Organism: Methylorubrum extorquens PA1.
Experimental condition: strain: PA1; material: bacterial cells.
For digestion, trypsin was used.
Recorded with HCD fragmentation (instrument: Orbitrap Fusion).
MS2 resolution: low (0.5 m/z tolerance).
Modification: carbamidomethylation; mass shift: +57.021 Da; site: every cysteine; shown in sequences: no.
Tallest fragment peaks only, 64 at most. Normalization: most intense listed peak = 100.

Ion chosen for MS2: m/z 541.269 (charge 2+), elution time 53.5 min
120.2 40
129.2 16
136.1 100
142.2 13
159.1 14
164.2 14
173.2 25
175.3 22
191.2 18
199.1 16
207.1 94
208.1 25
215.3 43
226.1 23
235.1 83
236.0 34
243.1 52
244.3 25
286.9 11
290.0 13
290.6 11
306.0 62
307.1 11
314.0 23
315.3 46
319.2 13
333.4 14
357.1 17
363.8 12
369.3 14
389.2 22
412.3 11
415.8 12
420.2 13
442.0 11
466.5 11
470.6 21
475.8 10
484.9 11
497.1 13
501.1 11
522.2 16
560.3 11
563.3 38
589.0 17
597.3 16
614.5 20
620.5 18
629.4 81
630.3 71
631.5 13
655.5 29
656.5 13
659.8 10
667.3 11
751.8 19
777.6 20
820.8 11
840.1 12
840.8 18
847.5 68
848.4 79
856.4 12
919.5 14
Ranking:
* YAAFPLEDR, probability 0.90
Elemental formula: C50H72N12O15
Calculated mass: 1080.5240 Da
Backbone bonds with an ion: 5 of 8
Neutral mass: 1080.523 Da
Order not shown by the fragments: Y1-A2, P5-E7
Identified fragments: 120.2 Imm-F | 175.3 y1 | 207.1 a2 | 235.1 b2 | 290.0 y2 | 306.0 b3 | 315.3 y5++ | 629.4 y5 | 847.5 y7